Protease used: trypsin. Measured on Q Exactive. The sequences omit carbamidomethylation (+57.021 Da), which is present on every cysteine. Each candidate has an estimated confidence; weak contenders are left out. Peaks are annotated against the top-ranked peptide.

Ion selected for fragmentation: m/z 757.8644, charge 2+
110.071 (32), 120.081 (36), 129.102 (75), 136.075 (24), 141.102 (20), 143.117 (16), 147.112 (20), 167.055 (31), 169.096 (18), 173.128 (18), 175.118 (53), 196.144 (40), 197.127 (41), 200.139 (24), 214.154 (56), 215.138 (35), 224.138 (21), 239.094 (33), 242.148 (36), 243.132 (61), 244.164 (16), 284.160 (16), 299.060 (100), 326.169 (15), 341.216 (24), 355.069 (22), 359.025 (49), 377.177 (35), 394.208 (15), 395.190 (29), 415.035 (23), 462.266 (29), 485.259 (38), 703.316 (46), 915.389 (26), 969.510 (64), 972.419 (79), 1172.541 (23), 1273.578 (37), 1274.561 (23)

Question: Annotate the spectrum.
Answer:
y1 +R: 175.118
y5: 703.316
y7 +PD: 915.389
y8 +G: 972.419
y10 +SL: 1172.541
y11 +T: 1273.578
b2 +QL: 242.148
b2-H2O: 224.138
b3-NH3: 326.169
a2: 214.154
imm. F: 120.081
imm. Y: 136.075

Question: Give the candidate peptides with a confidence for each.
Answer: QLTSLGPDSYMFR
Confidence: 99%
Other candidates: -

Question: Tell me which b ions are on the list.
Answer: b2.

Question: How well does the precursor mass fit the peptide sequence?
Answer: The computed m/z is 757.8690; the error is therefore -6.1 ppm.

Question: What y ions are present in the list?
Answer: y1, y5, y7, y8, y10 and y11.